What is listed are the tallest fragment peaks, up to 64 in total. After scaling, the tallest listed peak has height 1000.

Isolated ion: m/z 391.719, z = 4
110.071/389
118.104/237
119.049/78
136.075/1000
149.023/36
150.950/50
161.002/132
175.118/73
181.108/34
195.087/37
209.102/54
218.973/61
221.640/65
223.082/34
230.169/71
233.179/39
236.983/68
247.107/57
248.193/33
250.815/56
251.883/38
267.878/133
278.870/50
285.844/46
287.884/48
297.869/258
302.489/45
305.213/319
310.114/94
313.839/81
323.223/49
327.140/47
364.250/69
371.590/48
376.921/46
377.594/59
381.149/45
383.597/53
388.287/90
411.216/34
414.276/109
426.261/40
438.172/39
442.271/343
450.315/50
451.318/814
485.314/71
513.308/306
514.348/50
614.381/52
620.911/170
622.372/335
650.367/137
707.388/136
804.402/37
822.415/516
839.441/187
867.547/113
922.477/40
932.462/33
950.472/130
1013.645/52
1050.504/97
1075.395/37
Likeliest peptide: [+304.2071]-HAHGDQYK[+304.2071]
Match confidence: 0.99
Molecular formula: C57[13C]14H108N16[15N]4O19; Backbone bonds with an ion: 7 of 7; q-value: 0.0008; Residues whose order the peaks leave open: none
Explained peaks: imm. H 110.071, imm. Y 136.075, AH-CO internal 181.108, HG internal 195.087, AH internal 209.102, b1²⁺ 221.640, tag ion 305.213, HGD internal 310.114, AHGD internal 381.149, a1 414.276, HGDQ internal 438.172, b1 442.271, y1 451.318, a2 485.314, b2 513.308, y2 614.381, a3 622.372, b3 650.367, b4 707.388, b5-H2O 804.402, b5 822.415, a6 922.477, b6-H2O 932.462, b6 950.472

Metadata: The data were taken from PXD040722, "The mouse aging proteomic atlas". Species of origin: Mus musculus. Experimental condition: strain: C57BL/6J; genotype: wild type; mixed in run: ages 6, 15, 24 and 30 months. Digestion of the proteins employed trypsin. What were the spectra measured on? Orbitrap Fusion Lumos.